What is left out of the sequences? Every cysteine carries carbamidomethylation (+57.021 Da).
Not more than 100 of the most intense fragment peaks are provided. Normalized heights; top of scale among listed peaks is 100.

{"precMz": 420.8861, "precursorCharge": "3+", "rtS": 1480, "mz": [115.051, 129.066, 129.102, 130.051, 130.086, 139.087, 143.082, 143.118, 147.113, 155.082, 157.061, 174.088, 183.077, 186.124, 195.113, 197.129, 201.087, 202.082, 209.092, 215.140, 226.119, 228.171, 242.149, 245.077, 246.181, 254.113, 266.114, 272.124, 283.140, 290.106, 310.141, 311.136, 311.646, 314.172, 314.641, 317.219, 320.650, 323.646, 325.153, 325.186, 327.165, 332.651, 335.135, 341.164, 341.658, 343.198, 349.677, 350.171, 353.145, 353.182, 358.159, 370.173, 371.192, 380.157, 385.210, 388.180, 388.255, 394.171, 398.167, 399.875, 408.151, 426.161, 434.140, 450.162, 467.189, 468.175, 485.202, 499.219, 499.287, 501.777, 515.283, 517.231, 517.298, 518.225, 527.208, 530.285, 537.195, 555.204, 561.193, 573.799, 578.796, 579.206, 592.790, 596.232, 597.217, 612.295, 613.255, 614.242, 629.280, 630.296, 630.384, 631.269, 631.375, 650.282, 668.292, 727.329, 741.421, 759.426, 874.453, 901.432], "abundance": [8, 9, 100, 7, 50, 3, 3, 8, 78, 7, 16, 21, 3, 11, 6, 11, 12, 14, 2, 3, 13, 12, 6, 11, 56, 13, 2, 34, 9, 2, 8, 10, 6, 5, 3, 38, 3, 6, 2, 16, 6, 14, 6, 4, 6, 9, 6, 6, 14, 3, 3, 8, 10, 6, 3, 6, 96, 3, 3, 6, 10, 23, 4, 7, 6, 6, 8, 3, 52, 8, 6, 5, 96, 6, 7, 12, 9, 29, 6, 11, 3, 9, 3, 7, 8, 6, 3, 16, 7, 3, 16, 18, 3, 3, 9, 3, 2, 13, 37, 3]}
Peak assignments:
147.113  y1 +K
246.181  y2 +V
317.219  y3 +A
388.255  y4 +A
517.298  y5 +E
630.384  y6 +I
759.426  y7 +E
874.453  y8 +D
501.777  y9++ +K
530.285  y10++ +G
573.799  y11++ +S
202.082  b2 +NS
631.269  b6
129.102  y1-H2O
130.086  y1-NH3
228.171  y2-H2O
499.287  y5-H2O
741.421  y7-H2O
370.173  b4-NH3
485.202  b5-NH3
613.255  b6-H2O
614.242  b6-NH3
727.329  b7-NH3
174.088  a2
143.082  int AA
183.077  int EA-H2O
186.124  int GK
201.087  int EA
242.149  int AAV
245.077  int DE
254.113  int EAA-H2O
272.124  int EAA
314.172  int IEA
358.159  int DEI
371.192  int EAAV
385.210  int IEAA
388.180  int SGKD
Interpretation: NSGKDEIEAAVK
Assignment confidence: 0.99
Modifications: none
Monoisotopic mass: 1259.6357 Da
Mass error: +0.6 ppm
Cleavages seen: 11 of 11
Source protein: 2-aminomuconic semialdehyde dehydrogenase (ALDH8A1, Q9H2A2)
Species: Homo sapiens
Neutral mass: 1259.636 Da

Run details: Species sampled: Homo sapiens. For these spectra the fragmentation method was HCD.